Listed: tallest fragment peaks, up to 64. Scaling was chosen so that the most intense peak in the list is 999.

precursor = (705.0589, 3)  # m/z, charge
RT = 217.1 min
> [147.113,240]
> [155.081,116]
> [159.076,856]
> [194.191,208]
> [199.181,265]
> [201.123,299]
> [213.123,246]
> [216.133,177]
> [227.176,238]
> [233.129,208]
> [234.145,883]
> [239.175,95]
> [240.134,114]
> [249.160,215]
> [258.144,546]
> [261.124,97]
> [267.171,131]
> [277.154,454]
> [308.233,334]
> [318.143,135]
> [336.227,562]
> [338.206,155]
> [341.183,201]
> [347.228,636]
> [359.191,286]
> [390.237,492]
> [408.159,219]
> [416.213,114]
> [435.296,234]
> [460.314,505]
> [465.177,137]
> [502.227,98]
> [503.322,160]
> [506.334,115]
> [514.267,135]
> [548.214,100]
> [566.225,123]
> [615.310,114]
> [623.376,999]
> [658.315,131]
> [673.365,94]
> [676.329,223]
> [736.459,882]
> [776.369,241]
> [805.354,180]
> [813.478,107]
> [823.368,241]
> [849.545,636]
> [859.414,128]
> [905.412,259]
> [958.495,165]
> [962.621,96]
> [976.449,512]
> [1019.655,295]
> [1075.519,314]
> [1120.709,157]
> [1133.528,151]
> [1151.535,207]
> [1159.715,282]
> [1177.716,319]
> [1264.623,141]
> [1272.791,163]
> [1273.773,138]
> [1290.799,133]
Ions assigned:
m/z 147.113: y1
m/z 155.081: internal GP
m/z 159.076: b2
m/z 199.181: internal LL-CO
m/z 201.123: internal VT
m/z 216.133: y2-H2O
m/z 227.176: internal LL
m/z 233.129: internal PY-CO
m/z 234.145: y2
m/z 240.134: b3-H2O
m/z 249.160: internal LY-CO
m/z 258.144: b3
m/z 261.124: internal PY
m/z 277.154: internal LY
m/z 318.143: internal GPY
m/z 341.183: b4-H2O
m/z 347.228: y3
m/z 359.191: b4
m/z 390.237: internal LLY
m/z 408.159: internal PYM[+15.9949]
m/z 416.213: b5
m/z 460.314: y4
m/z 465.177: internal GPYM[+15.9949]
m/z 503.322: internal LLLY
m/z 623.376: y5
m/z 658.315: b7-H2O
m/z 676.329: b7
m/z 736.459: y6
m/z 805.354: b8-H2O
m/z 823.368: b8
m/z 849.545: y7
m/z 962.621: y8
m/z 1019.655: y9
m/z 1133.528: b12-H2O
m/z 1151.535: b12
m/z 1159.715: y11-H2O
m/z 1177.716: y11
m/z 1264.623: b13
m/z 1272.791: y12-H2O
m/z 1273.773: y12-NH3
m/z 1290.799: y12
Best match: TGVTGPYM[+15.9949]LGTGLLLYLLSK, firm, 99%
Precursor mass error: +0.4 ppm
Cleavages seen: 16 of 19
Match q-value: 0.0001
Observed mass: 2112.155 Da
Stretches of unproven order: T1-G2, P6-Y7, G10-T11

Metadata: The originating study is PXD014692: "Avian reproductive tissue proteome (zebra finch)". Sample: Taeniopygia guttata. Sample details: run type: fraction series; extract: RIPA buffer protein extract, SDS-PAGE in-gel tryptic digest. Proteolysis was carried out with trypsin. Run on Q Exactive, fragmented with HCD.